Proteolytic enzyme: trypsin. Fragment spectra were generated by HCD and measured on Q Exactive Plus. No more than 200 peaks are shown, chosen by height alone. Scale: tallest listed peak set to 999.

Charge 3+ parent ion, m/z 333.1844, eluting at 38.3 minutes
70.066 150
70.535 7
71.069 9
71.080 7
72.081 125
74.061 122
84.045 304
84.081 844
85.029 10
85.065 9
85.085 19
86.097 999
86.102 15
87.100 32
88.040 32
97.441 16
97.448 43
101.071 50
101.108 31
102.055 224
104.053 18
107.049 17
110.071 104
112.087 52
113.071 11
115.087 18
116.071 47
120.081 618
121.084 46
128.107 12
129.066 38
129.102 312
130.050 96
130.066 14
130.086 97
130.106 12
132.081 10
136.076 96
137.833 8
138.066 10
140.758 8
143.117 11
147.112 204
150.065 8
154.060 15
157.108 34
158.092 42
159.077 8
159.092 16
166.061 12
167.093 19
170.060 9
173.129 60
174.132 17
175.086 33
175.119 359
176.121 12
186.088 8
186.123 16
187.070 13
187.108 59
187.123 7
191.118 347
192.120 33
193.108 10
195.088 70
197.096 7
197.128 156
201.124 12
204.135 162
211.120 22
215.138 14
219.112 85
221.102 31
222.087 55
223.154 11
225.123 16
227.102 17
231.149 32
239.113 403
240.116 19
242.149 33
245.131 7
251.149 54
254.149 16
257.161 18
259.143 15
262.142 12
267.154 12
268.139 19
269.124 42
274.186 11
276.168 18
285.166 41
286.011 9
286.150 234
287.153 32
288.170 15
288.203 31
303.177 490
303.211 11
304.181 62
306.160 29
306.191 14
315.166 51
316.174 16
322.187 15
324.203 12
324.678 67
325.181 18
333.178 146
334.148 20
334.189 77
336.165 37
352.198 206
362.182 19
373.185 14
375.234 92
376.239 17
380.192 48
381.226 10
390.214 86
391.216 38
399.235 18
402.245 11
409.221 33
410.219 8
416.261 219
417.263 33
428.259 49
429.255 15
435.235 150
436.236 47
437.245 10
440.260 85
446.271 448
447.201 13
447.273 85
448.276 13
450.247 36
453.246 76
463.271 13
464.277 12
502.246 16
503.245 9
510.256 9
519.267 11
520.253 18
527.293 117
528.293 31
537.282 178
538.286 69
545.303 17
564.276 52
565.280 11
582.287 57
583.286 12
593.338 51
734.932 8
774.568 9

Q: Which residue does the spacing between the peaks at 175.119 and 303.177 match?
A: The interval measures 128.058 and matches glutamine (Q), residue mass 128.059.

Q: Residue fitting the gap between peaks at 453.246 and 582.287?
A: Between the peaks lies a gap of 129.041, matching glutamate (E), for which the residue mass is 129.043.

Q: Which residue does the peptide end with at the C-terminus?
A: It is arginine (R).

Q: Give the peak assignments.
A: 86.097 (imm. L/I), 303.177 (y2), 239.113 (b2), 175.119 (y1), 84.045 (imm. E-H2O), 286.150 (y2-NH3), 102.055 (imm. E), 416.261 (y3), 352.198 (b3), 435.235 (b4-H2O), 74.061 (a1), 527.293 (y4-H2O), 110.071 (imm. H), 453.246 (b4), 304.181 (y2 M+1), 582.287 (b5), 112.087 (imm. R-NH3), 564.276 (b5-H2O), 315.166 (y5-NH3^2+), 101.071 (imm. Q), 436.236 (b4-H2O M+1), 158.092 (y1-NH3), 285.166 (y2-H2O), 157.108 (y1-H2O), 417.263 (y3 M+1), 87.100 (imm. L/I M+1), 287.153 (y2-NH3 M+1), 221.102 (b2-H2O), 528.293 (y4-H2O M+1), 211.120 (a2), 240.116 (b2 M+1), 399.235 (y3-NH3), 545.303 (y4), 324.203 (a3), 176.121 (y1 M+1), 583.286 (b5 M+1), 565.280 (b5-H2O M+1)

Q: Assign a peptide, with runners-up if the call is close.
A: THLTELQR - 0.99

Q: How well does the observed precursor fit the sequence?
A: The mass error is -3.9 ppm, as the calculated m/z is 333.1857.